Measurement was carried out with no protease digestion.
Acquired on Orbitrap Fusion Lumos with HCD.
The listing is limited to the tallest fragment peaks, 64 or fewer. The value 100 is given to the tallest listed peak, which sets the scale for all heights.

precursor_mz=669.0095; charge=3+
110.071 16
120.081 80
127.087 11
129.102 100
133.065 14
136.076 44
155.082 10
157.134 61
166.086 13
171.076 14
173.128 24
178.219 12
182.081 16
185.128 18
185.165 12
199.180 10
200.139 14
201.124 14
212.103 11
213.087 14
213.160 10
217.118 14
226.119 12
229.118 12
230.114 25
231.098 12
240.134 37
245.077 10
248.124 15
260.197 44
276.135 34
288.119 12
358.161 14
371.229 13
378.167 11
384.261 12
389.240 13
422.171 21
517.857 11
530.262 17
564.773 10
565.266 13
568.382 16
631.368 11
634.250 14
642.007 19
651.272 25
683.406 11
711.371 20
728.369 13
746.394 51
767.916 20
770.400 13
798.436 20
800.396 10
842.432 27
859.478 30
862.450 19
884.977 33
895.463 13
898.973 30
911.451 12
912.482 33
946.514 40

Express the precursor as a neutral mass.
Subtract 1.00728 from the m/z and multiply the result by 3: 2004.007 Da.

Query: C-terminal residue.
Leucine or isoleucine (L/I).

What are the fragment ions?
260.197 → y2 +KL
389.240 → y3 +E
631.368 → y5 +EI
746.394 → y6 +D
859.478 → y7 +L
946.514 → y8 +S
185.128 → b2 +AI
384.261 → b4 +AK
568.382 → b6 +AI
683.406 → b7 +D
798.436 → b8 +D
912.482 → b9 +N
530.262 → b10²⁺ +M(ox)
371.229 → y3-H2O
564.773 → b11-H2O²⁺
565.266 → b11-NH3²⁺
157.134 → a2
358.161 → LDE internal

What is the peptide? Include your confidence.
AIAKAIDDNM(ox)SLDEIEKL
Posterior probability: 0.99

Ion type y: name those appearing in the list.
y2, y3, y5, y6, y7 and y8.

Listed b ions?
b2, b4, b6, b7, b8, b9 and b10.

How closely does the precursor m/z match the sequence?
By calculation the m/z is 669.0101, which means an error of -0.9 ppm.

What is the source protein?
Carbamoyl-phosphate synthase [ammonia], mitochondrial (CPS1, P31327), residues 853 to 870.